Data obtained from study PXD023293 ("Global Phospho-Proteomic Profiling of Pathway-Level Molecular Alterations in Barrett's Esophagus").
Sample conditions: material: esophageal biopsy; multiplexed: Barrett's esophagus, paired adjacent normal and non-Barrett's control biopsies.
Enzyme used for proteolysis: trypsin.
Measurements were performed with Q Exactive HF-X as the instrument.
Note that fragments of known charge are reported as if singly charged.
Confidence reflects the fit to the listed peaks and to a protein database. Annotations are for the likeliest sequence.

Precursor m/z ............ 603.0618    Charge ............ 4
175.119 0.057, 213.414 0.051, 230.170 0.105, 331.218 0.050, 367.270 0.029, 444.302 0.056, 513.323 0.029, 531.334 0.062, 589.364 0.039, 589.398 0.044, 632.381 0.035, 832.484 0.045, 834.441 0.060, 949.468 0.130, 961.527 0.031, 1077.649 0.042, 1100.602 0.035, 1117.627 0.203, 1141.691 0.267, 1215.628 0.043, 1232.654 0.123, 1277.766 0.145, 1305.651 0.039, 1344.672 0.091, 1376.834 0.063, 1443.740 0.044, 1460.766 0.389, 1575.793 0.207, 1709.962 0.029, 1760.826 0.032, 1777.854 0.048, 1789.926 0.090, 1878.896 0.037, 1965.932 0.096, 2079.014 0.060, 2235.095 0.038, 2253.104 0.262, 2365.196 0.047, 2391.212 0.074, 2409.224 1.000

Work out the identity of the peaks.
175.119: y1, 230.170: cleaved tag, 331.218: b1, 444.302: b2, 513.323: b3-H2O, 531.334: b3, 589.398: y3, 632.381: b4, 832.484: y5, 834.441: b6, 949.468: b7, 961.527: y6, 1100.602: y7-NH3, 1117.627: y7, 1215.628: y8-NH3, 1232.654: y8, 1344.672: y9-NH3, 1443.740: y10-NH3, 1460.766: y10, 1575.793: y11, 1760.826: y13-NH3, 1777.854: y13, 1878.896: y14, 1965.932: y15, 2079.014: y16, 2409.224: p

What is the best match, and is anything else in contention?
(+229.16)-TLSTSDDVEDRENEK(+229.16)GR [confident]

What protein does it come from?
Exocyst complex component 4 (EXOC4, Q96A65), residues 30 to 46.

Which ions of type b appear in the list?
b1, b2, b3, b4, b6 and b7.

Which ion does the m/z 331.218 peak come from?
Peak at m/z 331.218, assigned b1: the first residue (T), charge 1+.